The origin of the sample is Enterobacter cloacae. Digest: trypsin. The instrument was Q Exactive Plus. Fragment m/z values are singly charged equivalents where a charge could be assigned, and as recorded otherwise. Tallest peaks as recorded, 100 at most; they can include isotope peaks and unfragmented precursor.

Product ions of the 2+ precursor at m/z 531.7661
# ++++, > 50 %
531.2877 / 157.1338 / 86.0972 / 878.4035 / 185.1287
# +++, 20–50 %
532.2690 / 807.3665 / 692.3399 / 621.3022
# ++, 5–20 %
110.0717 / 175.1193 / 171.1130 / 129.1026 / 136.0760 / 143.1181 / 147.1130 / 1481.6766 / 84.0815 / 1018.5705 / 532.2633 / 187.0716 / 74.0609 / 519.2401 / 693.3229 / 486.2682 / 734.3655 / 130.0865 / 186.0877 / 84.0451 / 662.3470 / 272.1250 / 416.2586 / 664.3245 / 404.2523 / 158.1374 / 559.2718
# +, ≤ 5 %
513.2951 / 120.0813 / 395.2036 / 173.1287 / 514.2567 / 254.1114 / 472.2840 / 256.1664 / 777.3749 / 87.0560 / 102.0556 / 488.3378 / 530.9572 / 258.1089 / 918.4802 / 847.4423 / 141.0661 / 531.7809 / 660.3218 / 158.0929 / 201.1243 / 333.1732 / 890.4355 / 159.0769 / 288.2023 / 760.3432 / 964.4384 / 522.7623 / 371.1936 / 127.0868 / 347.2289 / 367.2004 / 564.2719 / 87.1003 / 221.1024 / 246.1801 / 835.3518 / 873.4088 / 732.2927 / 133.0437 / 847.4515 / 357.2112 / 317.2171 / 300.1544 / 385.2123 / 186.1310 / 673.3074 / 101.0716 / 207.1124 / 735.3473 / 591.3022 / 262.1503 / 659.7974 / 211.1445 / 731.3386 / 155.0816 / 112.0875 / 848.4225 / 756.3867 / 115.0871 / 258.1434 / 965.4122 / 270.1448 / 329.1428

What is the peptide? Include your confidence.
ALADAGC(+57.02)SAVK, 99%

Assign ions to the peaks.
147.1130 is y(1)+ +K; 246.1801 is y(2)+ +V; 317.2171 is y(3)+ +A; 404.2523 is y(4)+ +S; 621.3022 is y(6)+ +GC(+57.02); 692.3399 is y(7)+ +A; 807.3665 is y(8)+ +D; 878.4035 is y(9)+ +A; 185.1287 is b(2)+ +AL; 256.1664 is b(3)+ +A; 371.1936 is b(4)+ +D; 129.1026 is y(1)-H2O+; 130.0865 is y(1)-NH3+; 157.1338 is a(2)+; 522.7623 is precursor-H2O++; 141.0661 is int. SA-H2O; 143.1181 is int. AV-CO; 159.0769 is int. SA; 171.1130 is int. AV; 187.0716 is int. AD; 258.1089 is int. ADA; 258.1434 is int. SAV; 300.1544 is int. LAD; 84.0815 is imm K-NH3; 86.0972 is imm L/I; 133.0437 is imm C(cam); 87.1003 is imm L/I isotope; 158.1374 is a(2)+ isotope; 186.1310 is b(2)+ isotope

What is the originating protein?
Inosine-5'-monophosphate dehydrogenase (guaB, A0A330EP11), residues 286 to 296.

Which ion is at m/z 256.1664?
The peak at m/z 256.1664 is assigned to b(3)+, which represents the first 3 residues (ALA), charge 1+.

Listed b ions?
b2, b3 and b4.

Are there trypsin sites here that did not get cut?
No site was missed.